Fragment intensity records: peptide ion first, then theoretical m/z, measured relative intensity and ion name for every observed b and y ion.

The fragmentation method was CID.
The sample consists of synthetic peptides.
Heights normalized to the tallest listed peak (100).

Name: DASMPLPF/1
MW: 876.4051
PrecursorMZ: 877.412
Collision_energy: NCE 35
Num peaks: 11
263.139 25 y(2)
274.103 1 b(3)
376.223 1 y(3)
405.144 5 b(4)
473.276 100 y(4)
502.197 6 b(5)
604.316 12 y(5)
615.281 77 b(6)
691.348 12 y(6)
712.333 14 b(7)
762.385 9 y(7)

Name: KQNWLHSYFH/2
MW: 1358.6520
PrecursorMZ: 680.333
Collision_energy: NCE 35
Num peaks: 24
257.161 4 b(2)
303.145 17 y(2)
371.204 4 b(3)
402.195 2 y(6)++
404.217 2 b(6)++
447.733 2 b(7)++
466.208 13 y(3)
495.235 4 y(7)++
529.264 9 b(8)++
552.257 8 y(8)++
553.241 49 y(4)
557.283 10 b(4)
602.799 13 b(9)++
616.286 61 y(9)++
670.367 19 b(5)
690.299 29 y(5)
803.383 25 y(6)
807.426 41 b(6)
894.458 14 b(7)
989.463 14 y(7)
1057.521 28 b(8)
1103.506 26 y(8)
1204.590 100 b(9)
1231.564 10 y(9)

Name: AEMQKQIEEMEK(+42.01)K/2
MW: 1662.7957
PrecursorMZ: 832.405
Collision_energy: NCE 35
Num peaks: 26
317.218 30 y(2)
332.127 6 b(3)
446.261 8 y(3)
460.186 8 b(4)
479.737 2 b(8)++
577.301 32 y(4)
588.281 11 b(5)
602.816 15 y(9)++
609.778 1 b(10)++
666.845 8 y(10)++
706.344 40 y(5)
716.340 26 b(6)
732.365 100 y(11)++
759.352 8 b(12)++
796.887 6 y(12)++
835.387 2 y(6)
948.471 48 y(7)
958.466 22 b(8)
1076.529 57 y(8)
1087.509 18 b(9)
1204.624 35 y(9)
1218.549 10 b(10)
1332.683 4 y(10)
1347.592 24 b(11)
1463.723 4 y(11)
1517.697 11 b(12)

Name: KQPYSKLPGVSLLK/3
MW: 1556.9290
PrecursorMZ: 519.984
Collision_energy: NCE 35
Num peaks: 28
257.161 6 b(2)
260.197 2 y(2)
354.214 1 b(3)
357.231 70 y(7)++
366.706 2 b(6)++
373.281 2 y(3)
413.773 52 y(8)++
423.248 36 b(7)++
460.313 6 y(4)
471.774 18 b(8)++
477.821 4 y(9)++
500.285 13 b(9)++
549.819 4 b(10)++
559.381 5 y(5)
593.335 5 b(11)++
602.869 5 y(11)++
604.309 6 b(5)
616.403 15 y(6)
649.877 9 b(12)++
651.395 100 y(12)++
706.419 61 b(13)++
713.456 88 y(7)
715.424 40 y(13)++
732.404 18 b(6)
826.540 9 y(8)
845.488 16 b(7)
954.635 1 y(9)
1041.667 2 y(10)

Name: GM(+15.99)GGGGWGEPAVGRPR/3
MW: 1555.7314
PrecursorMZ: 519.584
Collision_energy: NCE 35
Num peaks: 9
205.064 4 b(2)
376.730 4 y(7)++
441.251 2 y(8)++
469.762 13 y(9)++
562.802 4 y(10)++
591.312 5 y(11)++
619.823 8 y(12)++
648.334 11 y(13)++
676.845 100 y(14)++

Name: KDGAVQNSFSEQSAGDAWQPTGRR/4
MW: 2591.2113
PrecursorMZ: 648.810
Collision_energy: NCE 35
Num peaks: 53
244.129 3 b(2)
293.675 1 y(5)++
300.161 2 b(6)++
357.704 3 y(6)++
372.188 4 b(4)
388.242 2 y(3)
400.698 11 b(8)++
450.744 7 y(7)++
471.256 19 b(5)
474.233 5 b(9)++
477.236 7 y(13)+++
486.262 13 y(8)++
489.289 3 y(4)
517.749 5 b(10)++
520.250 5 y(14)+++
543.776 16 y(9)++
549.261 10 y(15)+++
572.286 58 y(10)++
582.270 17 b(11)++
586.342 5 y(5)
598.284 14 y(16)+++
599.315 13 b(6)
607.805 35 y(11)++
627.294 14 y(17)+++
665.309 2 y(18)+++
689.815 13 b(13)++
707.995 13 y(19)+++
713.358 6 b(7)
714.401 4 y(6)
715.350 52 y(13)++
725.334 11 b(14)++
741.018 4 y(20)+++
753.845 2 b(15)++
764.697 1 y(21)+++
779.871 28 y(14)++
783.704 5 y(22)+++
800.390 12 b(8)
806.707 3 b(23)+++
811.358 3 b(16)++
822.046 11 y(23)+++
823.388 100 y(15)++
846.877 1 b(17)++
896.922 43 y(16)++
900.480 2 y(7)
940.438 10 y(17)++
947.458 12 b(9)
997.459 9 y(18)++
1003.946 1 b(19)++
1034.490 4 b(10)
1052.472 1 b(20)++
1086.544 3 y(9)
1146.541 1 y(21)++
1163.533 3 b(11)

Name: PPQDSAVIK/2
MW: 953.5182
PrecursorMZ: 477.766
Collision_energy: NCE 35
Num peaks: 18
147.113 6 y(1)
195.113 2 b(2)
215.655 1 y(4)++
260.197 8 y(2)
323.171 2 b(3)
359.265 2 y(3)
380.714 3 y(7)++
429.240 100 y(8)++
430.302 2 y(4)
438.198 20 b(4)
517.334 10 y(5)
525.230 2 b(5)
596.267 8 b(6)
632.361 6 y(6)
695.336 31 b(7)
760.420 8 y(7)
808.420 26 b(8)
857.473 20 y(8)

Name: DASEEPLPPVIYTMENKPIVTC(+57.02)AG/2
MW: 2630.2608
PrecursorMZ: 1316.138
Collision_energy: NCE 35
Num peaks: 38
408.155 4 y(4)
507.223 3 y(5)
532.189 4 b(5)
629.241 3 b(6)
717.360 15 y(7)
742.325 36 b(7)
839.378 2 b(8)
845.455 6 y(8)
896.952 1 y(16)++
936.431 6 b(9)
945.479 100 y(17)++
959.498 9 y(9)
1002.021 1 y(18)++
1035.499 15 b(10)
1050.547 50 y(19)++
1063.030 2 b(19)++
1088.541 12 y(10)
1112.564 7 b(20)++
1115.068 15 y(20)++
1148.583 26 b(11)
1163.088 6 b(21)++
1179.590 3 y(21)++
1219.581 11 y(11)
1223.106 15 y(22)++
1243.103 2 b(22)++
1258.624 4 y(23)++
1278.622 14 b(23)++
1320.629 2 y(12)
1412.694 3 b(13)
1483.692 50 y(13)
1543.735 5 b(14)
1596.776 26 y(14)
1672.777 3 b(15)
1695.844 1 y(15)
1786.820 3 b(16)
1792.897 7 y(16)
1889.950 93 y(17)
1914.915 4 b(17)

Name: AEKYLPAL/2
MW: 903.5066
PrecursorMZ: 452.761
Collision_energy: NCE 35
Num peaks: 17
132.102 8 y(1)
201.087 10 b(2)
203.139 7 y(2)
300.192 92 y(3)
329.182 5 b(3)
351.695 9 b(6)++
352.721 2 y(6)++
387.213 32 b(7)++
413.276 5 y(4)
417.242 6 y(7)++
492.245 4 b(4)
576.339 6 y(5)
605.329 100 b(5)
702.382 7 b(6)
704.434 33 y(6)
773.419 65 b(7)
833.477 2 y(7)

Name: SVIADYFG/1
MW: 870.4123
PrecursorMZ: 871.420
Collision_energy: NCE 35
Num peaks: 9
300.192 4 b(3)
371.229 3 b(4)
486.256 11 b(5)
501.198 2 y(4)
572.235 9 y(5)
649.319 79 b(6)
685.319 19 y(6)
784.388 1 y(7)
796.388 100 b(7)

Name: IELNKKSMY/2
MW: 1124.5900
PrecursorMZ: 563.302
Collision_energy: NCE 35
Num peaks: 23
182.081 19 y(1)
243.134 43 b(2)
299.682 2 b(5)++
313.122 6 y(2)
328.675 2 y(5)++
356.218 9 b(3)
363.729 4 b(6)++
385.697 6 y(6)++
400.154 6 y(3)
407.245 7 b(7)++
442.239 100 y(7)++
470.261 7 b(4)
472.765 76 b(8)++
506.760 46 y(8)++
528.249 15 y(4)
598.356 7 b(5)
656.344 13 y(5)
726.451 19 b(6)
770.387 28 y(6)
813.483 9 b(7)
883.471 59 y(7)
944.523 19 b(8)
1012.513 6 y(8)

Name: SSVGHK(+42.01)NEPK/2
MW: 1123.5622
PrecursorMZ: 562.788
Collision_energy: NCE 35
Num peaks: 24
175.071 4 b(2)
234.614 1 b(5)++
244.166 63 y(2)
274.140 1 b(3)
319.666 3 b(6)++
329.182 2 y(5)++
331.161 3 b(4)
373.208 4 y(3)
397.711 22 y(6)++
426.222 69 y(7)++
441.209 7 b(8)++
468.220 16 b(5)
475.756 74 y(8)++
487.251 21 y(4)
489.736 9 b(9)++
519.272 30 y(9)++
638.326 14 b(6)
657.357 31 y(5)
752.369 17 b(7)
794.416 25 y(6)
851.437 48 y(7)
881.411 100 b(8)
950.505 5 y(8)
978.464 7 b(9)

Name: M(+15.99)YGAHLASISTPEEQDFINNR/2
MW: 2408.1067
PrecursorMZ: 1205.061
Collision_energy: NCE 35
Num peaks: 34
403.205 4 y(3)
516.289 4 y(4)
576.224 9 b(5)
663.357 38 y(5)
689.308 17 b(6)
760.345 19 b(7)
778.384 9 y(6)
816.372 2 b(15)++
847.377 11 b(8)
906.443 15 y(7)
960.461 28 b(9)
985.982 17 y(17)++
1003.962 2 b(18)++
1021.500 6 y(18)++
1035.485 15 y(8)
1047.493 15 b(10)
1050.011 8 y(19)++
1131.543 13 y(20)++
1148.541 21 b(11)
1164.528 42 y(9)
1245.593 4 b(12)
1261.581 100 y(10)
1362.628 30 y(11)
1374.636 6 b(13)
1449.661 91 y(12)
1503.678 8 b(14)
1562.745 23 y(13)
1631.737 6 b(15)
1649.777 43 y(14)
1720.814 38 y(15)
1746.764 17 b(16)
1833.898 13 y(16)
1893.832 2 b(17)
1970.957 2 y(17)